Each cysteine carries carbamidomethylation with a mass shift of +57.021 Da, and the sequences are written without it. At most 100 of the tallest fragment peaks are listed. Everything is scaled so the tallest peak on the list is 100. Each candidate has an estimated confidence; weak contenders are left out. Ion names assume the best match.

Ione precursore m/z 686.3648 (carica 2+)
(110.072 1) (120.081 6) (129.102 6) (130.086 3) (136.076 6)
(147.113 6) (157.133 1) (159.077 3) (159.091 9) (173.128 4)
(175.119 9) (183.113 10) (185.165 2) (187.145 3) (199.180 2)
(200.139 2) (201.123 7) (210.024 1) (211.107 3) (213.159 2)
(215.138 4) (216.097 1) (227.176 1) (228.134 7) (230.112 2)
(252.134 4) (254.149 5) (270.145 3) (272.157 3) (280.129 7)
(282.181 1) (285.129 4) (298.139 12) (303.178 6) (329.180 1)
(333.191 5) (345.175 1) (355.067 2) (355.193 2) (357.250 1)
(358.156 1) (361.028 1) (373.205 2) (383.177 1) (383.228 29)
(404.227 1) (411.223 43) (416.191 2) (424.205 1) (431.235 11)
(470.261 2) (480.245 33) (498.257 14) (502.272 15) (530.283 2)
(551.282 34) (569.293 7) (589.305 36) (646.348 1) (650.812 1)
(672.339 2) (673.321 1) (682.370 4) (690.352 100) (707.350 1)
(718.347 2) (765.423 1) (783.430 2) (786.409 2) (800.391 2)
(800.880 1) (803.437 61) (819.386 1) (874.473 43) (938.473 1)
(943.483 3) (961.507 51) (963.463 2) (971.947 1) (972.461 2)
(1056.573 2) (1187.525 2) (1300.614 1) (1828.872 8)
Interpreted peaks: 175.119: y1; 303.178: y2; 431.235: y3; 502.272: y4; 589.305: y5; 690.352: y6; 803.437: y7; 874.473: y8; 961.507: y9; 298.139: b3; 411.223: b4; 498.257: b5; 569.293: b6; 682.370: b7; 783.430: b8; 672.339: y6-H2O; 673.321: y6-NH3; 786.409: y7-NH3; 1056.573: y10-H2O; 280.129: b3-H2O; 480.245: b5-H2O; 551.282: b6-H2O; 270.145: a3; 383.228: a4; 470.261: a5; 159.077: SA internal; 173.128: LS-CO internal; 183.113: LS-H2O internal; 185.165: VL-CO internal; 187.145: IT-CO internal; 201.123: LS internal; 213.159: VL internal; 215.138: IT internal; 373.205: SAIT internal
Suggested sequence: [Gln->pyro-Glu]-QSVLSAITSAQQR - 99%
Elemental formula: C57H98N18O21 | Error: -0.3 ppm | Cleavages seen: 10 of 12 | Residues whose order the peaks leave open: Q1-V3

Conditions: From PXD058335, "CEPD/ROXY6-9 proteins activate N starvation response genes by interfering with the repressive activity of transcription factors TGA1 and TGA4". Sample organism: Arabidopsis thaliana. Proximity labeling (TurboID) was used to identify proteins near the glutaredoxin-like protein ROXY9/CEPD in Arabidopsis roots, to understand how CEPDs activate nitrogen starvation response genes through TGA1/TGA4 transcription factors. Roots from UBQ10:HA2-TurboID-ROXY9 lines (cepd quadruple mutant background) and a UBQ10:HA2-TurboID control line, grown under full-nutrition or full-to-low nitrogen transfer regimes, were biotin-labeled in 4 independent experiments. Roots labeled with 150 µM biotin for 1 h; streptavidin bead enrichment of biotinylated proteins, SDS-PAGE in-gel trypsin digest, C18 StageTip cleanup; nanoLC-MS/MS on Q Exactive HF, DDA top10 HCD. The sample: strain: Col-0; material: root; treatment: biotin 150 µM, 1 h; extract: streptavidin pull-down of biotinylated proteins. Proteins were subjected to digestion with trypsin. Data were collected on Q Exactive HF. Fragment m/z values are singly charged equivalents where a charge could be assigned, and as recorded otherwise.